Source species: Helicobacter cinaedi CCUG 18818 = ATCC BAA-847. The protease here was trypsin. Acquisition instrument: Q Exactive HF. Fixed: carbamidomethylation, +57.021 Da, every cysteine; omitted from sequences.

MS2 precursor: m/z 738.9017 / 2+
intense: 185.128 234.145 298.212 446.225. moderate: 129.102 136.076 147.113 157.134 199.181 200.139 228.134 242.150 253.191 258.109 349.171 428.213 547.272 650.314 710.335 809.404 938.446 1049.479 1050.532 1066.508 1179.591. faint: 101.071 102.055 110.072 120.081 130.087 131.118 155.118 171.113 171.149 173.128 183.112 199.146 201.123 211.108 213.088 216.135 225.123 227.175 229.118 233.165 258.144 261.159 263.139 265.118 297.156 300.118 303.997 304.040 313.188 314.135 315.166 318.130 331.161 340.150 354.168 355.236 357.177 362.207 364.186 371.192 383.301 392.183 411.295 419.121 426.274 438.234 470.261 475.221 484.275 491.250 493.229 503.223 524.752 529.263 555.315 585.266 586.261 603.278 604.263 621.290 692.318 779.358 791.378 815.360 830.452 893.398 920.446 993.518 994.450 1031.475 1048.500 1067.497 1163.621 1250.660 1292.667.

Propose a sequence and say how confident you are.
LALLQEVYTPN[Deamidated]SK (confident)

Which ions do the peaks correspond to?
446.225 is y4+ | 185.128 is b2+ | 298.212 is b3+ | 234.145 is y2+ | 938.446 is y8+ | 547.272 is y5+ | 428.213 is y4-H2O+ | 157.134 is a2+ | 136.076 is imm. Y | 710.335 is y6+ | 349.171 is y3+ | 1066.508 is y9+ | 1049.479 is y9-NH3+ | 129.102 is y1-H2O+ | 809.404 is y7+ | 242.150 is int(LQ) | 199.181 is int(LL-CO) | 1179.591 is y10+ | 147.113 is y1+ | 258.109 is int(QE) | 529.263 is y5-H2O+ | 357.177 is int(QEV) | 227.175 is int(LL) | 692.318 is y6-H2O+ | 213.088 is int(PN[Deamidated]) | 524.752 is y9-H2O++ | 371.192 is int(LQE) | 355.236 is int(LLQ) | 300.118 is int(PN[Deamidated]S) | 1048.500 is y9-H2O+ | 229.118 is int(EV) | 130.087 is y1-NH3+ | 201.123 is int(EV-CO) | 263.139 is int(VY) | 392.183 is int(EVY) | 216.135 is y2-H2O+ | 265.118 is int(YT) | 426.274 is int(ALLQ) | 101.071 is imm. Q | 411.295 is b4+ | 470.261 is int(LQEV) | 383.301 is a4+ | 314.135 is int(TPN[Deamidated]) | 102.055 is imm. E | 211.108 is int(EV-H2O) | 1292.667 is y11+ | 364.186 is int(VYT) | 331.161 is y3-H2O+ | 493.229 is int(EVYT) | 484.275 is int(LLQE)

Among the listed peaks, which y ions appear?
y1, y2, y3, y4, y5, y6, y7, y8, y9, y10 and y11.

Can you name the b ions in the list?
b2, b3 and b4.

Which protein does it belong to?
Disulphide isomerase (HCBAA847_2339, A0AAI8QI83), residues 198 to 210.